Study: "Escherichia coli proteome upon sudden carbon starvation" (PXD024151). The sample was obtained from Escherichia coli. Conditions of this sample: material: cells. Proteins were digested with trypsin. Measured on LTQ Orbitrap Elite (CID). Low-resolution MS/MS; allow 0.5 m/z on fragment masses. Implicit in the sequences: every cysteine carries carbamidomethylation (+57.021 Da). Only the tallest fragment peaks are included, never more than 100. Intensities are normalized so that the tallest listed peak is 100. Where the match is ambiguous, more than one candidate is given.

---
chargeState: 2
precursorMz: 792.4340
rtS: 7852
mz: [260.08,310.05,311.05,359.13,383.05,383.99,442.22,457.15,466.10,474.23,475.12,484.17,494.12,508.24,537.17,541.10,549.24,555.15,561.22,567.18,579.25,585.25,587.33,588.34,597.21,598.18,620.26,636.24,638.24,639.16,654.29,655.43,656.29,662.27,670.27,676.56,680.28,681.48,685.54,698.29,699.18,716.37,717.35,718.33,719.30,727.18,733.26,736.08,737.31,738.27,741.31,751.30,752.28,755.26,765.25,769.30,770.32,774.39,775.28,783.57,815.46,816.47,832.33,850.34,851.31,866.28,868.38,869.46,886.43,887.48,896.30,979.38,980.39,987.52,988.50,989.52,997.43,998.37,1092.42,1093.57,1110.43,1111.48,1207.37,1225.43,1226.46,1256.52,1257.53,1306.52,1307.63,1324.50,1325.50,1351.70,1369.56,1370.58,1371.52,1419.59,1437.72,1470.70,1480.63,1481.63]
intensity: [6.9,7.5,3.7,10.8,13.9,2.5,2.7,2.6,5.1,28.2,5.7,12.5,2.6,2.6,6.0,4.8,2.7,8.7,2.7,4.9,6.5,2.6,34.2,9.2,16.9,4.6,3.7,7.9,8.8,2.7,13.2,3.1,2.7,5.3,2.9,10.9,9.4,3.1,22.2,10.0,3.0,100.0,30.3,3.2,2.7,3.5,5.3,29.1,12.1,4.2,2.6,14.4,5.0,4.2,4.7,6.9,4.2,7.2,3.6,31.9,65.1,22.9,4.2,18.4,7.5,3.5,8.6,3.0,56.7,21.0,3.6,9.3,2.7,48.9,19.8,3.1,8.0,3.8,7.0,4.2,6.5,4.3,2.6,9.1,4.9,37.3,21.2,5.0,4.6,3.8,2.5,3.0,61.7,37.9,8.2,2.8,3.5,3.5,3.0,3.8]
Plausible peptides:
* LTLN[-17.0265]GDTAVELDVLK | 0.60
Measured neutral mass: 1582.853 Da
Peak assignments: 260.08 (y2), 359.13 (y3), 457.15 (y4-17), 474.23 (y4), 475.12 (y4 iso1), 579.25 (b6-18), 587.33 (y5), 588.34 (y5 iso1), 597.21 (b6), 598.18 (b6 iso1), 670.27 (a7), 680.28 (b7-18), 681.48 (b7-18 iso1), 685.54 (y13^2), 698.29 (b7), 699.18 (b7 iso1), 716.37 (y6), 717.35 (y6 iso1), 736.08 (y14^2), 741.31 (a8), 751.30 (b8-18), 769.30 (b8), 770.32 (b8 iso1), 783.57 (precursor-18^2), 815.46 (y7), 816.47 (y7 iso1), 850.34 (b9-18), 868.38 (b9), 886.43 (y8), 887.48 (y8 iso1), 979.38 (b10-18), 987.52 (y9), 988.50 (y9 iso1), 997.43 (b10), 998.37 (b10 iso1), 1092.42 (b11-18), 1110.43 (b11), 1111.48 (b11 iso1), 1225.43 (b12), 1226.46 (b12 iso1), 1256.52 (y12), 1257.53 (y12 iso1), 1306.52 (b13-18), 1351.70 (y13-18), 1369.56 (y13), 1370.58 (y13 iso1), 1419.59 (b14-18), 1437.72 (b14), 1470.70 (y14)